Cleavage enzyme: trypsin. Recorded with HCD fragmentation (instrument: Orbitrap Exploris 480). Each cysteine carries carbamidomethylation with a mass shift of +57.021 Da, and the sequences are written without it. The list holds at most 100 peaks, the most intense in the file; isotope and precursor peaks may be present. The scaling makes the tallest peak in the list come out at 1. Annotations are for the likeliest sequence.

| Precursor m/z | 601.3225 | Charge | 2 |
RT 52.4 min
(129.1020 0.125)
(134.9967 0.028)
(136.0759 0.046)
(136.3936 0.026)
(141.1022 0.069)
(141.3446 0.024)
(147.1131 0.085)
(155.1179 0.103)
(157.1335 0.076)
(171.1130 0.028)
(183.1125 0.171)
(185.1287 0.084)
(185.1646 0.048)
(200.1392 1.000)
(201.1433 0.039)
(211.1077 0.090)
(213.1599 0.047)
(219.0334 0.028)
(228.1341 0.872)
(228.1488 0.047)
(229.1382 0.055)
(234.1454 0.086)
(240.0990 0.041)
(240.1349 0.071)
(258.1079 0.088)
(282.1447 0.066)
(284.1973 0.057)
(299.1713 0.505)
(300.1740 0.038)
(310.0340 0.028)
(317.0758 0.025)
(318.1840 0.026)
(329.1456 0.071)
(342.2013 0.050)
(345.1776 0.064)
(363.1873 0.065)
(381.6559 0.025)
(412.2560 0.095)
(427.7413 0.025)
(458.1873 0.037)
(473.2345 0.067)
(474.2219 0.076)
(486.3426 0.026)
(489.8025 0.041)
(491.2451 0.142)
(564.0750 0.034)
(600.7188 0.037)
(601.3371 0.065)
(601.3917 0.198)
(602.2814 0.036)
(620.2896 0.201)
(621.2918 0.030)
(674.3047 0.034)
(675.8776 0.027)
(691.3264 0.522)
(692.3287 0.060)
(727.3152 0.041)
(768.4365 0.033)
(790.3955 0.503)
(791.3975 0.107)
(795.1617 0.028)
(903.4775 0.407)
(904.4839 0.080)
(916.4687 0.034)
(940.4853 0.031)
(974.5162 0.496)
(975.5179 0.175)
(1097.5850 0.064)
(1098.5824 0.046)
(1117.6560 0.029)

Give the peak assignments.
y1 +K 147.1131
y2 +S 234.1454
y3 +E 363.1873
y4 +Q 491.2451
y5 +E 620.2896
y6 +A 691.3264
y7 +V 790.3955
y8 +L 903.4775
y9 +A 974.5162
b2 +NL 228.1341
b3 +A 299.1713
b4 +L 412.2560
y1-H2O 129.1020
y3-H2O 345.1776
y4-H2O 473.2345
y4-NH3 474.2219
y6-NH3 674.3047
b2-NH3 211.1077
b3-NH3 282.1447
a2 200.1392
int. LA-CO 157.1335
int. VA 171.1130
int. LA 185.1287
int. LV-CO 185.1646
int. LV 213.1599
int. EQ-H2O 240.0990
int. EQ 258.1079
int. ALV 284.1973
int. AEQ 329.1456
int. AEQE 458.1873
a2 isotope 201.1433
b2 isotope 229.1382
b3 isotope 300.1740
y5 isotope 621.2918
y6 isotope 692.3287
y7 isotope 791.3975
y8 isotope 904.4839
y9 isotope 975.5179

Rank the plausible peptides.
1) NLALVAEQESK 99%

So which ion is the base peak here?
m/z 200.1392, ion a2, the first 2 residues (NL), charge 1+, minus CO.

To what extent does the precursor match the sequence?
The mass error is -3.8 ppm, as the calculated m/z is 601.3248.

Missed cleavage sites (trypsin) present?
No site was missed.